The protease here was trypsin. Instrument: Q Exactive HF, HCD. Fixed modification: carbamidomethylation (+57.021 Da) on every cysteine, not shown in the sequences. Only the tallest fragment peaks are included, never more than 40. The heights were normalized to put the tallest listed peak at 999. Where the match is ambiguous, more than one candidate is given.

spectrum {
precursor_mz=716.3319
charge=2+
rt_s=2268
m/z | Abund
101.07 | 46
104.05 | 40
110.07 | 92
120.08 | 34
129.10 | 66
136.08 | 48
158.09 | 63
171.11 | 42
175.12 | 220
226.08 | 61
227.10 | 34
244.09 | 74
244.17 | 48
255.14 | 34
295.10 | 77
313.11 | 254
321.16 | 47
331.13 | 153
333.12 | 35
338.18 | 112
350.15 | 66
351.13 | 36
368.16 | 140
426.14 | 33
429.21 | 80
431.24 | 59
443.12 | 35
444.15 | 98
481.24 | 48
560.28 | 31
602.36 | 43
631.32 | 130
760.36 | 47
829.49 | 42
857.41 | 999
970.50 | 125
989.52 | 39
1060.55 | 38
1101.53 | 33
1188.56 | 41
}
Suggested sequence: ENSMLPEAEQQR
Confidence: 99%
Formula: C57H94N18O23S; Calculated mass: 1430.6460 Da; Precursor mass error: +2.3 ppm; Explained intensity: 70%
Peak assignments: [(857.41, "y7"), (313.11, "b3-H2O"), (175.12, "y1"), (331.13, "b3"), (631.32, "y5"), (970.50, "y8"), (444.15, "b4-H2O"), (429.21, "y7++"), (244.09, "b2"), (158.09, "y1-NH3"), (226.08, "b2-H2O"), (431.24, "y3"), (760.36, "y6"), (101.07, "imm. Q"), (1188.56, "y10"), (104.05, "imm. M"), (333.12, "internal-NSM"), (227.10, "internal-PE"), (1101.53, "y9"), (560.28, "y4")]